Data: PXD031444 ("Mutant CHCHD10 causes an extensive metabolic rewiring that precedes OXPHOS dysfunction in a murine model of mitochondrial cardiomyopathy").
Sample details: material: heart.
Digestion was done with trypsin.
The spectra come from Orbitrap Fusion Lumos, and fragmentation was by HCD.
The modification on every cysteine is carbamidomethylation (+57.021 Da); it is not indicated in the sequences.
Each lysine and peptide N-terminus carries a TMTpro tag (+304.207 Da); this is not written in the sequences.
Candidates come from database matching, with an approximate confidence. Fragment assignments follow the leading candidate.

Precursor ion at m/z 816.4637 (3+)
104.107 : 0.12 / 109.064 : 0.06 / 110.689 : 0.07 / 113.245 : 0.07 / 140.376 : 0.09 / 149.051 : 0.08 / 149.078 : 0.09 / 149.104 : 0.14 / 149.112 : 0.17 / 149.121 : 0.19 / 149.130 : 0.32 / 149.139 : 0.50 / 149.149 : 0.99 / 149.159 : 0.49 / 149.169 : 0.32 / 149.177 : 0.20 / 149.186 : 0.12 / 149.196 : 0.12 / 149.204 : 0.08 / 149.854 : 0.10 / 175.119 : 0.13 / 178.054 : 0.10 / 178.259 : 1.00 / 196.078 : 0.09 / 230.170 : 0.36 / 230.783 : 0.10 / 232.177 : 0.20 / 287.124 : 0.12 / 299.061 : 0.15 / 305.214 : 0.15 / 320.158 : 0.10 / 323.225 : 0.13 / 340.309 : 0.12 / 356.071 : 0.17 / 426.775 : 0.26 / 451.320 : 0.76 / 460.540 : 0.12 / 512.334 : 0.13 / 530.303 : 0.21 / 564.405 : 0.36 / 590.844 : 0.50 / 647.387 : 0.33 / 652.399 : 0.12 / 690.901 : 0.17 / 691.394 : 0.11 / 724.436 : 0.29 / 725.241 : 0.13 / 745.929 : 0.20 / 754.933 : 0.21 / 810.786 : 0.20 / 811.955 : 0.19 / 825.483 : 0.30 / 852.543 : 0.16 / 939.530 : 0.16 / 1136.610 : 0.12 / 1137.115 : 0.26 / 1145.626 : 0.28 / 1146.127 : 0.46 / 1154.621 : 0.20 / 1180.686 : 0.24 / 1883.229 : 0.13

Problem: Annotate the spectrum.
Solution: y1 = 451.320 | y2 = 564.405 | y3 = 724.436 | y4 = 825.483 | y5 = 939.530 | y7 = 1154.621 | b2 = 852.543 | b2(2+) = 426.775 | b5 = 1180.686 | b5(2+) = 590.844 | b6(2+) = 647.387 | b7(2+) = 690.901 | b8(2+) = 754.933 | b9(2+) = 811.955 | y7-H2O = 1136.610 | b8-H2O(2+) = 745.929 | p-NH3(3+) = 810.786 | intact tag = 305.214

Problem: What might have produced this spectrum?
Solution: KDAQELSQNTCIK
Certainty: secure

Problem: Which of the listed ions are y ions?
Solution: y1, y2, y3, y4, y5 and y7.

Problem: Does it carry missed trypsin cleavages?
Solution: 1 (after K1).

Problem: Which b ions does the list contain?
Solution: b2, b5, b6, b7, b8 and b9.